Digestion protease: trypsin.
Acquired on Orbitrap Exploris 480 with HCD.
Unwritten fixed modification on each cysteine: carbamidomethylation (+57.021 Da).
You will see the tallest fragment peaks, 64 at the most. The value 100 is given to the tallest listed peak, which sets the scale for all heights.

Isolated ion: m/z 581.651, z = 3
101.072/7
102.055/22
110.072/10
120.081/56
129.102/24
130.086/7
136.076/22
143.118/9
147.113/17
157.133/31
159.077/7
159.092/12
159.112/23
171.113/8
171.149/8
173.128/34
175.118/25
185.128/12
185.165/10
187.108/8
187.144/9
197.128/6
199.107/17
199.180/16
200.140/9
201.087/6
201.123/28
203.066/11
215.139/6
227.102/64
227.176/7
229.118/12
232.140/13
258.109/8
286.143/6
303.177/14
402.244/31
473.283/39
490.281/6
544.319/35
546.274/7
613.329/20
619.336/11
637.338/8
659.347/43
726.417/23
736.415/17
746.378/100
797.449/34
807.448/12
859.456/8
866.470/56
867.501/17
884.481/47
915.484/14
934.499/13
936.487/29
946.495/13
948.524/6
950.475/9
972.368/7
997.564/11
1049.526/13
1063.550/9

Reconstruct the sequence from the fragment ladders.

The precursor sits at m/z 581.651 with charge 3+, so the neutral mass is 1741.931 Da.

y-ion series, C-terminus onward, starting at 19.018 (water plus a proton):
y1 175.118: +156.100 = R
y2 232.140: +57.022 = G
y3 303.177: +71.037 = A
y4 402.244: +99.067 = V
y5 473.283: +71.039 = A
y6 544.319: +71.036 = A
y7 659.347: +115.028 = D
y8 746.378: +87.031 = S
y9 859.456: +113.078 = L/I
y10 946.495: +87.039 = S
From the last y ion up to MH+: 796.44 = a stretch of undetermined residues

b ladder (N-terminus first), start = proton (1.007):
b? 613.329: +612.322 = a stretch of undetermined residues
b? 726.417: +113.088 = L/I
b? 797.449: +71.032 = A
b? 884.481: +87.032 = S
b? 997.564: +113.083 = L/I

Together the steps give <612.322>LASLSDAAVAGR, with each open stretch written as its mass. Mass does not tell L from I, so L stands for either.

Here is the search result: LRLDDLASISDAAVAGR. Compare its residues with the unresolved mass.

The gap of 612.322 is LRLDD, calculated 612.323.
Whole peptide: calculated 1741.932 Da, measured 1741.931.

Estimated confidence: very strong
Fragment assignments:
143.118 internal AV-CO
157.133 internal LA-CO
159.077 internal AS
171.113 internal AV
173.128 internal SI-CO
175.118 y1
185.128 internal LA
201.123 internal SI
203.066 internal SD
229.118 internal LD
232.140 y2
258.109 internal DAA
303.177 y3
402.244 y4
473.283 y5
490.281 b9-H2O++
544.319 y6
613.329 b5
659.347 y7
726.417 b6
746.378 y8
797.449 b7
859.456 y9
866.470 b8-H2O
884.481 b8
946.495 y10
997.564 b9